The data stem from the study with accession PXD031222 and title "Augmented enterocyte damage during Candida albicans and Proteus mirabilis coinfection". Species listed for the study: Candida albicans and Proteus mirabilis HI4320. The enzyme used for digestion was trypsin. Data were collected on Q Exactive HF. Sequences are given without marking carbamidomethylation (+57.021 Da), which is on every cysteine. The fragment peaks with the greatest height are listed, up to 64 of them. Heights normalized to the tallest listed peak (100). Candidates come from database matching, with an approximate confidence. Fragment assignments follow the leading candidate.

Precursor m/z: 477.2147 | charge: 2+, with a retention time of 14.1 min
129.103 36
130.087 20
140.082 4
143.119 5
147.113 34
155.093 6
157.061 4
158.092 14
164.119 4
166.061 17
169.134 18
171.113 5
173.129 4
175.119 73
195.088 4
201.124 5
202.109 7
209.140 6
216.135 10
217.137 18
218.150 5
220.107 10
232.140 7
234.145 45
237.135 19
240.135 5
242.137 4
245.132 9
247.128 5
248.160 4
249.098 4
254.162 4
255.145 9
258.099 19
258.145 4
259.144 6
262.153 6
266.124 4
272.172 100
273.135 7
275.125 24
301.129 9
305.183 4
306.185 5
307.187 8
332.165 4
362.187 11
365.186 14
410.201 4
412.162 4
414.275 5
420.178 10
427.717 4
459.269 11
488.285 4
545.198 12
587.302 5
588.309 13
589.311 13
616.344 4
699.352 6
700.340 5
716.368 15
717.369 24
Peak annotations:
175.119: y1 +R
272.172: y2 +P
275.125: b2 +HH
158.092: y1-NH3
254.162: y2-H2O
255.145: y2-NH3
420.178: b3-H2O
247.128: a2
410.201: a3
545.198: internal-HYED
Sequence: HHYEDPR (0.85)
PTMs: none
Precursor mass error: -0.3 ppm
Matched intensity: 32%
Bonds covered: 3 of 6
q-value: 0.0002
From protein: NADH-quinone oxidoreductase subunit E (nuoE, B4EZC7)
Organism: Proteus mirabilis